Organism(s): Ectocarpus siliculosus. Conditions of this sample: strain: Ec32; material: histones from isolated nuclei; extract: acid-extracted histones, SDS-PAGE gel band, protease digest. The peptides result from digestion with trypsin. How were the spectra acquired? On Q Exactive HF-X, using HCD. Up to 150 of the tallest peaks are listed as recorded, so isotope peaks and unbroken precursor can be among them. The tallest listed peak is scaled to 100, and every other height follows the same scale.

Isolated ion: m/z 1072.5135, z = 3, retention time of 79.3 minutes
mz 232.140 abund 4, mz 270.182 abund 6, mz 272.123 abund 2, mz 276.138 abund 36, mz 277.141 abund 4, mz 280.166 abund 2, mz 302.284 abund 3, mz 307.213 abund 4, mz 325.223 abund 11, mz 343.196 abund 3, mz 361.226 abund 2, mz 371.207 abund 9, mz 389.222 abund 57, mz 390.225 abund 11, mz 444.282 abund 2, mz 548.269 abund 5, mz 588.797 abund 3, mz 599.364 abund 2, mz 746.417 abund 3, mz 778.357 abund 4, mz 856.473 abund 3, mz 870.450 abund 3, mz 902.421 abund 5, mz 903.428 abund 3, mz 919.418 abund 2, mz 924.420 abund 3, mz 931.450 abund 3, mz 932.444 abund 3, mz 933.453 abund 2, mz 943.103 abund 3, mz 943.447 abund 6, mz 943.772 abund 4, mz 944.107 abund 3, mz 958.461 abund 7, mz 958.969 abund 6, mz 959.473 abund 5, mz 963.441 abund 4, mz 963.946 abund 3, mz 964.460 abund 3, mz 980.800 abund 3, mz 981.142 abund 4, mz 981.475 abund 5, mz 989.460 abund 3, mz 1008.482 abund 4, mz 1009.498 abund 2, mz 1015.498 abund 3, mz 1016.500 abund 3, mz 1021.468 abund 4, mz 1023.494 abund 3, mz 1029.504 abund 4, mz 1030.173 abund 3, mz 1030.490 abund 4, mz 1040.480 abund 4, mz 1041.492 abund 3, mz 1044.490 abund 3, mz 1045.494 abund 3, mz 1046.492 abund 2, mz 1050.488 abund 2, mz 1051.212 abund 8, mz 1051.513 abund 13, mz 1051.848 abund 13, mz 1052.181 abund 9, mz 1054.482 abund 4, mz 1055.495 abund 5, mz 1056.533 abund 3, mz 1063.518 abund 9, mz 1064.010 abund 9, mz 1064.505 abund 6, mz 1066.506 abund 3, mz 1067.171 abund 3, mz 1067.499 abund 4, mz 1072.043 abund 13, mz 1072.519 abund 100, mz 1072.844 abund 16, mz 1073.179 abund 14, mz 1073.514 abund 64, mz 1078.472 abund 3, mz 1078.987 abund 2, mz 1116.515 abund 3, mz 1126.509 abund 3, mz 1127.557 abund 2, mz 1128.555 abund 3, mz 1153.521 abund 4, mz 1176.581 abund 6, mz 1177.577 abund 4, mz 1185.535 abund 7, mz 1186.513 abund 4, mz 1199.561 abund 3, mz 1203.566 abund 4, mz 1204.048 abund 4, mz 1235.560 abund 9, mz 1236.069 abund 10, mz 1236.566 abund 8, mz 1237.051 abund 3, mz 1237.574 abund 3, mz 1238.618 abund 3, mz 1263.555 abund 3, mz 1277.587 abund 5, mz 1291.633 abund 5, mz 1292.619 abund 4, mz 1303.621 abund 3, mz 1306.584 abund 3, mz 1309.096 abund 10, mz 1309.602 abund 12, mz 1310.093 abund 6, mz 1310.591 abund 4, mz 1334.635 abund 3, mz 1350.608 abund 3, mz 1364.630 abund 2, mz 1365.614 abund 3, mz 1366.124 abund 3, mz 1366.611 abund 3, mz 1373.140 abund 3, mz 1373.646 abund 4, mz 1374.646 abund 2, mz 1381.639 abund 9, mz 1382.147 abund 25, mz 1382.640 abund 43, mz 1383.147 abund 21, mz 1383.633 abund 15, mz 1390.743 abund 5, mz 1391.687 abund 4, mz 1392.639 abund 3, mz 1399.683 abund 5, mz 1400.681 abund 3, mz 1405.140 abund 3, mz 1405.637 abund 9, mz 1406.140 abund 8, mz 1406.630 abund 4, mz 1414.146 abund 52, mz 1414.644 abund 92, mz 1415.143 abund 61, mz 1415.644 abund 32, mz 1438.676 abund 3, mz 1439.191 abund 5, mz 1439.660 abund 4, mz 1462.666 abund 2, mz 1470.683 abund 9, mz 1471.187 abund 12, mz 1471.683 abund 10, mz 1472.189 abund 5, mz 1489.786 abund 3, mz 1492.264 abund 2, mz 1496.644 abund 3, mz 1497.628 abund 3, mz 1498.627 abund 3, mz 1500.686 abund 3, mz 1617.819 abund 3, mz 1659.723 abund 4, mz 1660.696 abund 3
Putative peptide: M(ox)KLPLFTNVDDLM(ox)TSWDRLETEGGSEAK, 0.90
Modifications: oxidation on M1 and oxidation on M13
Elemental formula: C138H219N35O49S2
Bonds covered: 12 of 27
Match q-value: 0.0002
From protein: E3 UFM1-protein ligase 1-like N-terminal domain-containing protein (Esi_0098_0081, D7G9I2)
Marked peaks:
mz,ion
276.138,b2+
277.141,b2+ 13C
325.223,b3-CH4SO+
361.226,a3+
371.207,b3-H2O+
389.222,b3+
390.225,b3+ 13C
548.269,y6+
588.797,y11++
599.364,b5+
746.417,b6+
778.357,y8+
931.450,y17-CH4SO++
943.103,y25+++
963.441,y17++
963.946,y17++ 13C
980.800,y26+++
981.142,y26+++ 13C
981.475,y26+++ 13C2
1023.494,y27+++
1066.506,precursor-H2O+++
1072.519,precursor+++
1072.844,precursor+++ 13C
1073.179,precursor+++ 13C2
1078.472,y19++
1176.581,y11+
1177.577,y11+ 13C
1235.560,y22++
1236.069,y22++ 13C
1236.566,y22++ 13C2
1291.633,y12+
1309.096,y23++
1309.602,y23++ 13C
1310.093,y23++ 13C2
1310.591,y23++ 13C3
1334.635,b22++
1365.614,y24++
1366.124,y24++ 13C
1405.140,y25-H2O++
1405.637,y25-NH3++
1406.140,y25-NH3++ 13C
1406.630,y25-NH3++ 13C2
1414.146,y25++
1414.644,y25++ 13C
1415.143,y25++ 13C2
1415.644,y25++ 13C3
1470.683,y26++
1471.187,y26++ 13C
1471.683,y26++ 13C2
1472.189,y26++ 13C3